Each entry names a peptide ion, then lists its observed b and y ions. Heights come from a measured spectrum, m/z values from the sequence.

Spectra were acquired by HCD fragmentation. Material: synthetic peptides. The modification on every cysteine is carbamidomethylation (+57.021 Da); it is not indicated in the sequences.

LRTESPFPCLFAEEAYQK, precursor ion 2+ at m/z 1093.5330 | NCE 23
#1 275.171 = 120 = y2
#2 438.235 = 106 = y3
#3 500.283 = 135 = b4
#4 509.272 = 458 = y4
#5 638.314 = 98 = y5
#6 767.357 = 117 = y6
#7 831.436 = 436 = b7
#8 874.919 = 143 = b15^2+
#9 956.451 = 161 = b16^2+
#10 985.463 = 115 = y8
#11 1020.480 = 1000 = b17^2+
#12 1201.603 = 150 = b10
#13 1355.630 = 143 = y11

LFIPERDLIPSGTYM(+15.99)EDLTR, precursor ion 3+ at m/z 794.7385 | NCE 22
#1 175.119 = 9 = y1
#2 261.160 = 252 = b2
#3 276.167 = 8 = y2
#4 374.244 = 64 = b3
#5 389.251 = 15 = y3
#6 390.681 = 5 = y6^2+
#7 436.237 = 11 = b7^2+
#8 472.213 = 32 = y7^2+
#9 492.779 = 94 = b8^2+
#10 504.278 = 13 = y4
#11 522.737 = 13 = y8^2+
#12 549.321 = 60 = b9^2+
#13 551.248 = 11 = y9^2+
#14 594.764 = 6 = y10^2+
#15 597.848 = 9 = b10^2+
#16 633.320 = 29 = y5
#17 641.364 = 5 = b11^2+
#18 643.290 = 1000 = y11^2+
#19 669.874 = 3 = b12^2+
#20 699.832 = 25 = y12^2+
#21 720.398 = 10 = b13^2+
#22 756.440 = 3 = b6
#23 780.356 = 46 = y6
#24 801.930 = 3 = b14^2+
#25 871.467 = 15 = b7
#26 891.938 = 3 = y15^2+
#27 943.419 = 41 = y7
#28 956.459 = 4 = y16^2+
#29 984.551 = 158 = b8
#30 997.482 = 5 = b17^2+
#31 1004.986 = 430 = y17^2+
#32 1044.467 = 18 = y8
#33 1054.024 = 3 = b18^2+
#34 1061.528 = 96 = y18^2+
#35 1097.635 = 504 = b9
#36 1101.488 = 38 = y9
#37 1135.062 = 13 = y19^2+
#38 1188.520 = 39 = y10
#39 1281.720 = 9 = b11
#40 1285.573 = 228 = y11
#41 1338.742 = 7 = b12
#42 1439.789 = 5 = b13

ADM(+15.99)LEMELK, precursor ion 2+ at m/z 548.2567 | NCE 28
#1 147.113 = 300 = y1
#2 187.071 = 229 = b2
#3 260.197 = 451 = y2
#4 334.107 = 557 = b3
#5 389.239 = 156 = y3
#6 447.191 = 98 = b4
#7 455.225 = 704 = y7^2+
#8 512.738 = 315 = y8^2+
#9 520.280 = 458 = y4
#10 576.233 = 107 = b5
#11 649.323 = 917 = y5
#12 762.407 = 1000 = y6
#13 836.316 = 63 = b7
#14 909.442 = 447 = y7
#15 949.401 = 34 = b8
#16 1024.469 = 101 = y8